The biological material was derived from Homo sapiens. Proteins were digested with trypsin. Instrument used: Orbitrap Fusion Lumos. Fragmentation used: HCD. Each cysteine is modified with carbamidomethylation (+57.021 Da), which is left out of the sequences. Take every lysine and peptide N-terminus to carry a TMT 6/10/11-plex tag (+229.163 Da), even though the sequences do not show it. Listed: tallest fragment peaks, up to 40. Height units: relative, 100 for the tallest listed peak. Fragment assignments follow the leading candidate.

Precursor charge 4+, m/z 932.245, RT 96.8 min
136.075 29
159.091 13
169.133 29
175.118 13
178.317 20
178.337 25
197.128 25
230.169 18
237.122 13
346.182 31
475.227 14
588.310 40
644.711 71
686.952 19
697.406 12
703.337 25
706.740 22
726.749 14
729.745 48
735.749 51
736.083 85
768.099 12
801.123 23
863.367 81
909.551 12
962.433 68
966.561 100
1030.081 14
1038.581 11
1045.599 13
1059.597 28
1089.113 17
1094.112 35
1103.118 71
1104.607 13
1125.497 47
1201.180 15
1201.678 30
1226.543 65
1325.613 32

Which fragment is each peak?
136.075: imm. Y, 159.091: imm. W, 169.133: internal PV-CO, 175.118: y1, 197.128: internal PV, 230.169: intact tag, 346.182: y3, 475.227: y4, 588.310: y5, 644.711: b10^3, 686.952: b5^2, 703.337: y6, 706.740: b11^3, 735.749: b12^3, 736.083: b12^3 iso1, 768.099: b13^3, 801.123: b14^3, 863.367: y7, 962.433: y8, 966.561: b10^2, 1059.597: b11^2, 1094.112: b12-H2O^2, 1103.118: b12^2, 1125.497: y9, 1201.180: b14^2, 1201.678: b14^2 iso1, 1226.543: y10, 1325.613: y11

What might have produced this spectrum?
{"WLKKEPEAFDWSPVVTYVCDLEGNR": "99%"}